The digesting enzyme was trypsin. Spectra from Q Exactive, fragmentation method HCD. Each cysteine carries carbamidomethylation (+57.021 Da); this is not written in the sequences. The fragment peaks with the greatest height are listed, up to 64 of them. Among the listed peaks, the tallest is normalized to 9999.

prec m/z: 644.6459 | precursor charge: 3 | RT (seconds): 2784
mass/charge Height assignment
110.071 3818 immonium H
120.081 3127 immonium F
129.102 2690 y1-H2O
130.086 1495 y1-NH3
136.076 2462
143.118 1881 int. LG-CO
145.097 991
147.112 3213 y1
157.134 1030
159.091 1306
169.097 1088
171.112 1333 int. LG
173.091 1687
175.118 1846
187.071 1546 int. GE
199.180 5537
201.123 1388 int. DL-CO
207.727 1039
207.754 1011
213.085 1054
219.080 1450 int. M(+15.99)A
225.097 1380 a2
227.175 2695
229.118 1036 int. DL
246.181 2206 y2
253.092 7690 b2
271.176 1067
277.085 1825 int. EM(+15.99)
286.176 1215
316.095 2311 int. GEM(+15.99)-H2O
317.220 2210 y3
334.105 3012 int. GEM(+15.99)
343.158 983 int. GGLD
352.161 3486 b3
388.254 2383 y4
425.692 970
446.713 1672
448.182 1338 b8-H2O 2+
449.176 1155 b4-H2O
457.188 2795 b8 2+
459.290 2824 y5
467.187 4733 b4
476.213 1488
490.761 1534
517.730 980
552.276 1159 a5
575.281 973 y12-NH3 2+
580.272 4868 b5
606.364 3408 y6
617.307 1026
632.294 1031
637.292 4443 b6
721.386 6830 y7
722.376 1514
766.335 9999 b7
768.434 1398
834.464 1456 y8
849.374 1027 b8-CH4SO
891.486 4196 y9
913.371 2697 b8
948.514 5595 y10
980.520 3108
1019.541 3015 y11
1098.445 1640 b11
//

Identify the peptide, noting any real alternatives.
DHVDLGEM(+15.99)AGGLDFAAAVK
How sure: secure
Runners-up: none

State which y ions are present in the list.
y1, y2, y3, y4, y5, y6, y7, y8, y9, y10 and y11.

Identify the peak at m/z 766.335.
m/z 766.335 is identified as b7, representing the first 7 residues (DHVDLGE), charge 1+.

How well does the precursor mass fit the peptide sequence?
The deviation from the calculated m/z of 644.6438 is +3.3 ppm.

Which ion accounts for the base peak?
Peak at m/z 766.335, assigned b7: the first 7 residues (DHVDLGE), charge 1+.